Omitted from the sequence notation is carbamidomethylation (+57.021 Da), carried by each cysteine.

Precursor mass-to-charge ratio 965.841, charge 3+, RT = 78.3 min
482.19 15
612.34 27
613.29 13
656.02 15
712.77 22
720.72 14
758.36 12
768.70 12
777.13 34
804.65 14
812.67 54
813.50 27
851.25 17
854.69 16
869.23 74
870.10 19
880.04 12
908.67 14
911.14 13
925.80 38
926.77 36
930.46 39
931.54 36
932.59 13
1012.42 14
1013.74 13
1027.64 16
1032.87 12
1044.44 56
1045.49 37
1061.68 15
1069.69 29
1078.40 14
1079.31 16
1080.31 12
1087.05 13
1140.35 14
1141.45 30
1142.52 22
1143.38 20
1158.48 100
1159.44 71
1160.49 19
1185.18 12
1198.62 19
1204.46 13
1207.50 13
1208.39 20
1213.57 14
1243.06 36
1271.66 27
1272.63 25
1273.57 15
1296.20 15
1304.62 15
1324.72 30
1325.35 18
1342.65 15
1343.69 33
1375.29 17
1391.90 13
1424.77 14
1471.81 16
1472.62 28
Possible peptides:
1) KQEIIKVTEQLIEAINN(+0.98)GDFEAYTK | weak, 45%
2) KQEIIKVTEQ(+0.98)LIEAINNGDFEAYTK | very weak, 20%
3) KQEIIKVTEQLIEAIN(+0.98)NGDFEAYTK | very weak, 15%
4) KQ(+0.98)EIIKVTEQLIEAINNGDFEAYTK | very weak, 10%
Peak assignments under the best match: 869.23 b15++, 812.67 b14++, 930.46 y8+, 925.80 b16++, 1045.49 y9+, 1243.06 b22++, 777.13 b13++, 1343.69 y12+, 1324.72 b23++, 1069.69 b9+ or b19++, 1472.62 y13+, 612.34 b5+, 1272.63 y11+, 712.77 b12++, 1375.29 b24++ or y24-H2O++, 656.02 b11++ or b17+++, 1273.57 y11+ 13C, 1012.42 b18++, 613.29 b5+ 13C, 758.36 y6+

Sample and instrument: Organisms in this study: Mus musculus and Rattus norvegicus. Sample details: material: brain membrane fraction; treatment: affinity purification with anti-GBRA1; method: Orbitrap Elite, CID top10. Digestion enzyme: trypsin. Fragment tolerance: 0.5 m/z.